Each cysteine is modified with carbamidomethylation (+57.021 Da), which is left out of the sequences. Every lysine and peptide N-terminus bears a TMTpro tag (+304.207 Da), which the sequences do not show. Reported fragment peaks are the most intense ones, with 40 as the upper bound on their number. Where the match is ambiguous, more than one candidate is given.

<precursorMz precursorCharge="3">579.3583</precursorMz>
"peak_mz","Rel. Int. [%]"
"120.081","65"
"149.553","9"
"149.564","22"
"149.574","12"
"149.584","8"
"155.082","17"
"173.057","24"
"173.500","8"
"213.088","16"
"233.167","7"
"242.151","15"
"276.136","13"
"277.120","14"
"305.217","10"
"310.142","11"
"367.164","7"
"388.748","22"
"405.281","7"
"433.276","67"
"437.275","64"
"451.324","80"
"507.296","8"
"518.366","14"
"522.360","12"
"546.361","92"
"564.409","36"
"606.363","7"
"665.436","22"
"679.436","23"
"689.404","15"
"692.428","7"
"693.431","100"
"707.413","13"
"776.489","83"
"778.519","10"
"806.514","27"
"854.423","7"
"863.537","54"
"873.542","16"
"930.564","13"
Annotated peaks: imm(F) (120.081) | int. GP (155.082) | int. PD (213.088) | cleaved tag (305.217) | int. PPD (310.142) | int. GPPD (367.164) | y4^2+ (388.748) | a1 (405.281) | b1 (433.276) | y5^2+ (437.275) | y1 (451.324) | a2 (518.366) | b2 (546.361) | y2 (564.409) | a3 (665.436) | y3 (679.436) | b3 (693.431) | y4 (776.489) | a4 (778.519) | b4 (806.514) | b5 (863.537) | y5 (873.542) | y6 (930.564)
Likeliest peptide: QIFIGPPDIK 99%
Mods: only the fixed ones; Chemical formula: C70[13C]14H136N14[15N]4O20; Mass error: +0.1 ppm; Explained intensity: 81%; Cleavages seen: 9 of 9; Protein: Mitochondrial inner membrane m-AAA protease component AFG3L2 (Afg3l2, Q8JZQ2); Taxon: Mus musculus; Measured neutral mass: 1735.053 Da

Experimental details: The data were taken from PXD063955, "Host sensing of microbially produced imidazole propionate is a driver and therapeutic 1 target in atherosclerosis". The sample material stems from Mus musculus. The study tests whether the microbial metabolite imidazole propionate (ImP) drives atherosclerosis through the imidazoline-1 receptor in myeloid cells. Mouse bone marrow-derived macrophages and embryonic fibroblasts were treated in vitro with or without ImP (10 µM), with or without the receptor antagonist AGN192403, for 3 h, then analysed by proteomics and phosphoproteomics. The proteins were cleaved with trypsin. Spectra were acquired by HCD fragmentation; the instrument was Orbitrap Fusion.